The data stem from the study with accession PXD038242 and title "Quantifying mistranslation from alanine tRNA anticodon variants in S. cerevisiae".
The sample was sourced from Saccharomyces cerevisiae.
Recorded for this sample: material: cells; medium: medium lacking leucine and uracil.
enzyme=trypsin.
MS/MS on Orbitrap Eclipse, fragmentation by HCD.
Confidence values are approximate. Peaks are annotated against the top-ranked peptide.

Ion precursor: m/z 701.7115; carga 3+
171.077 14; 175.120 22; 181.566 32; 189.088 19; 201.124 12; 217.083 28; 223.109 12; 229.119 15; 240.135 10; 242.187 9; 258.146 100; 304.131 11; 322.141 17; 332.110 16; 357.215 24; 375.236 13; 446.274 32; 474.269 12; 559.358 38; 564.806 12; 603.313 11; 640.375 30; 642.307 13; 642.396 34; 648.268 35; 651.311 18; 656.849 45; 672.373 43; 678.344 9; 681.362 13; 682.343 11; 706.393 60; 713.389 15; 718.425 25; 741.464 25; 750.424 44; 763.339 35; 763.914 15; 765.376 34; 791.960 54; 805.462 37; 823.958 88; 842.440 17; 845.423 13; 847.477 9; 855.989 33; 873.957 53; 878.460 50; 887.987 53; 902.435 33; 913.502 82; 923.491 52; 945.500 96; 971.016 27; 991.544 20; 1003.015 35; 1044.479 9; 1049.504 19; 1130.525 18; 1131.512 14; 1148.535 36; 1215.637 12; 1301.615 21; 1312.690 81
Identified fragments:
175.120 y_1+ +R
375.236 y_3+ +VT
765.376 y_7+
878.460 y_8+ +I
991.544 y_9+ +I
564.806 y_10++ +H
1215.637 y_11+ +S
1312.690 y_12+ +P
656.849 y_12++
873.957 y_16++
923.491 y_17++ +V
258.146 b_2+ +SK(+42.01)
357.215 b_3+ +V
678.344 b_6+ +GYT
713.389 b_13++
763.914 b_14++ +T
240.135 b_2-H2O+
304.131 int. GYT-H2O
322.141 int. GYT
Candidate: SK(+42.01)VGYTLPSHIISTSDVTR
Estimated probability: 99%
PTMs: acetylation on K2 | Chemical formula: C92H151N25O31 | Precursor mass error: +5.6 ppm | Cleavages seen: 13 of 18 | Precursor neutral mass: 2102.113 Da | Peptide ends: one end was not made by the enzyme | Residues the ladder does not order: S1-K2, G4-T6, S15-D16, V17-T18